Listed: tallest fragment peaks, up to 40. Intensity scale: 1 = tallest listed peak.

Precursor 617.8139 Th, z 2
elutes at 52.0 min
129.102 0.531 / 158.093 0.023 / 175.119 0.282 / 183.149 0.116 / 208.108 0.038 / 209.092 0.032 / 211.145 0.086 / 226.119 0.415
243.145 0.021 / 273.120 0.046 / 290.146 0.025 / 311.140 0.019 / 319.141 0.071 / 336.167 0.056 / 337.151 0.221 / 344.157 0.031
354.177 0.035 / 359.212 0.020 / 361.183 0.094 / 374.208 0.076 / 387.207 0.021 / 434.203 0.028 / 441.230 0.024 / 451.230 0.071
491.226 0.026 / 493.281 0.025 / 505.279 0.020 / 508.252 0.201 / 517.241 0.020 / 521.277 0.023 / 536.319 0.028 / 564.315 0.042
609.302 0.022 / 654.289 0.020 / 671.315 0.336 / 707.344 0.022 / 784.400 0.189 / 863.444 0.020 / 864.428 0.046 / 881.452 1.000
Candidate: (-17.03)-QNKPLYFADR (confidence 99%)
Elemental formula: C57H83N15O16
Intensity explained: 72%
Bond coverage: 8 of 9
From protein: Annexin A2 (ANXA2, P07355)
Precursor neutral mass: 1233.613 Da
Residues whose order the peaks leave open: Q1-N2
Labelled peaks:
| m/z | ion |
|---|---|
| 175.119 | y1 +R |
| 290.146 | y2 +D |
| 361.183 | y3 +A |
| 508.252 | y4 +F |
| 671.315 | y5 +Y |
| 784.400 | y6 +L |
| 881.452 | y7 +P |
| 441.230 | y7^2 |
| 505.279 | y8^2 +K |
| 354.177 | b3 +(-17.03)-QNK |
| 451.230 | b4 +P |
| 564.315 | b5 +L |
| 158.093 | y1-NH3 |
| 273.120 | y2-NH3 |
| 344.157 | y3-NH3 |
| 491.226 | y4-NH3 |
| 654.289 | y5-NH3 |
| 863.444 | y7-H2O |
| 864.428 | y7-NH3 |
| 337.151 | b3-NH3 |
| 434.203 | b4-NH3 |
| 536.319 | a5 |
| 609.302 | parent-NH3^2 |
| 183.149 | int. PL-CO |
| 211.145 | int. PL |
| 243.145 | int. NK |
| 311.140 | int. YF |
| 374.208 | int. PLY |
| 521.277 | int. PLYF |
| 707.344 | int. PLYFAD |

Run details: Sample source (organism): Homo sapiens. Experimental condition: clinical group: histologically normal; time: fetal; material: liver; extract: basic reversed-phase peptide fractionation; method: basic reversed-phase fractionation, LTQ Orbitrap Elite; fraction: 15. For these spectra the fragmentation method was HCD.